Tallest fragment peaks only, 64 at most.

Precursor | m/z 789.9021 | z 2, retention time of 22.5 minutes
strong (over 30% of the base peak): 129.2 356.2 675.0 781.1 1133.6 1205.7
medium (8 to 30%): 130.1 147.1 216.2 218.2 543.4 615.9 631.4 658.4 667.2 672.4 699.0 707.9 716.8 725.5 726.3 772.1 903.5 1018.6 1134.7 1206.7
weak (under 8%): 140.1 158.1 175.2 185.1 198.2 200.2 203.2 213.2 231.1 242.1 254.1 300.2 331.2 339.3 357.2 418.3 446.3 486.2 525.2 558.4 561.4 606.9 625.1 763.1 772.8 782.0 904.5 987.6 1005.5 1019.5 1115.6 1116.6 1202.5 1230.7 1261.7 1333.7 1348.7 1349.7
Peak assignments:
  147.1 y_1 +K
  218.2 y_2 +A
  331.2 y_3 +L
  418.3 y_4 +S
  903.5 y_8
  1018.6 y_9 +D
  1133.6 y_10 +D
  1261.7 y_11 +K
  631.4 y_11(2+)
  1348.7 y_12 +S
  675.0 y_12(2+)
  725.5 y_13(2+) +T
  231.1 b_2 +ET
  446.3 b_4 +SK
  561.4 b_5 +D
  129.2 y_1-H2O
  200.2 y_2-H2O
  1115.6 y_10-H2O
  213.2 b_2-H2O
  300.2 b_3-H2O
  543.4 b_5-H2O
  1230.7 b_11-H2O
  615.9 b_11-H2O(2+)
  672.4 b_12-H2O(2+)
  707.9 b_13-H2O(2+)
  203.2 a_2
  1333.7 a_12
  781.1 precursor-H2O(2+)
  904.5 y_8 iso1
  1019.5 y_9 iso1
  1134.7 y_10 iso1
  1349.7 y_12 iso1
Assignment: ETSKDDSERLSLAK (high, 99%)
Modifications: none; Theoretical neutral mass: 1577.7897 Da; Intensity explained: 60%; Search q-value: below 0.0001; Species: Mycolicibacterium smegmatis; Measured neutral mass: 1577.790 Da; Order not fixed by the main ion series: S7-L10

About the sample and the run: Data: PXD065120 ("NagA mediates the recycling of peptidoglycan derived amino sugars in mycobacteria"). The origin of the sample is Mycolicibacterium smegmatis. Recorded for this sample: material: whole cells; medium: Middlebrook 7H9; time: mid-exponential phase (OD600 0.8); genotype: nagA deletion mutant. Protein cleavage by trypsin. The data come from Orbitrap Fusion. Expect fragment mass errors of up to 0.5 m/z.